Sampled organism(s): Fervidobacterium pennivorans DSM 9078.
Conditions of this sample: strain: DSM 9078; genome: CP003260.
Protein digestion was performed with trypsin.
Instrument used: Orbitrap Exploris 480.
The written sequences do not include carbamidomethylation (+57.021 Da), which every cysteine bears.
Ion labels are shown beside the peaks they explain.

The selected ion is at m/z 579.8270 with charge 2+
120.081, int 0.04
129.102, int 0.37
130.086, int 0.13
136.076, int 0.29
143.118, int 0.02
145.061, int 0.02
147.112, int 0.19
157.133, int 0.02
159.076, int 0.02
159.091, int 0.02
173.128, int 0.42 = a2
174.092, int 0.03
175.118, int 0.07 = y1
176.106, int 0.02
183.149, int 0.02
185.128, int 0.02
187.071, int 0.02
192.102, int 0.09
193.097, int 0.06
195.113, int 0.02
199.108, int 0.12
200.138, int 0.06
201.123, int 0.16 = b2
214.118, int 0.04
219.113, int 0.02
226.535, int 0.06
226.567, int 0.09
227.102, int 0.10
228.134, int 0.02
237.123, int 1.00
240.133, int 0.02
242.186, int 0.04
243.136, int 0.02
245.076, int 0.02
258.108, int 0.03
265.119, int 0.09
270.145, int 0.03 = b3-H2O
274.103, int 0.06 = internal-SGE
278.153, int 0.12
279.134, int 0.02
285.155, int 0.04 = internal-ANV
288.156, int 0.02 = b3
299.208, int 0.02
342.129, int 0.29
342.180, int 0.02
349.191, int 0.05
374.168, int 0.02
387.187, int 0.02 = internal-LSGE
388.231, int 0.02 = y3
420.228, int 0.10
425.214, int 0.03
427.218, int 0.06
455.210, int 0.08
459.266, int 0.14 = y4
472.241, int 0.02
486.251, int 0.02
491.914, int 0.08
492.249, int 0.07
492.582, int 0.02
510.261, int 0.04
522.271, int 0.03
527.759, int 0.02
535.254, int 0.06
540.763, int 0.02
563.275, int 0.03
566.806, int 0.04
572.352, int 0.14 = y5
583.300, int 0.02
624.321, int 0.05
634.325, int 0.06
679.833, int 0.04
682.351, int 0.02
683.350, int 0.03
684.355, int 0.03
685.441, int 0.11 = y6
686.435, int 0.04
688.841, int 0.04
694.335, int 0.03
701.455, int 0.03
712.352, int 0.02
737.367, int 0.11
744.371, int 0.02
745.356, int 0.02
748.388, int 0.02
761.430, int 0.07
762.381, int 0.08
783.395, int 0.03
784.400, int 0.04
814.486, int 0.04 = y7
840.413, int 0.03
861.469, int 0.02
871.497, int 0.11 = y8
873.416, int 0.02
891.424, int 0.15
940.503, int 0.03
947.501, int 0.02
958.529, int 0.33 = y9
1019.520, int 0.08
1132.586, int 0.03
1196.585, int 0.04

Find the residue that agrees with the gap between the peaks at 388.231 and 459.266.
The spacing comes out at 71.035. That corresponds to alanine (A), residue mass 71.037.

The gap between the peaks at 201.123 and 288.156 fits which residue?
Peak-to-peak difference 87.033; matches serine (S), residue mass 87.032.

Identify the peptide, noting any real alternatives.
SLSGELIANVR, probability 99%
Apparently also in the isolation window: TYPEDLKEQVDAAMK, charge 3, m/z 579.95; its peaks: 147.11 is y1, 265.12 is b2, 278.15 is y2, 349.19 is y3, 420.23 is y4, 535.25 is y5, 634.33 is y6, 762.38 is y7, 891.42 is y8, 1019.52 is y9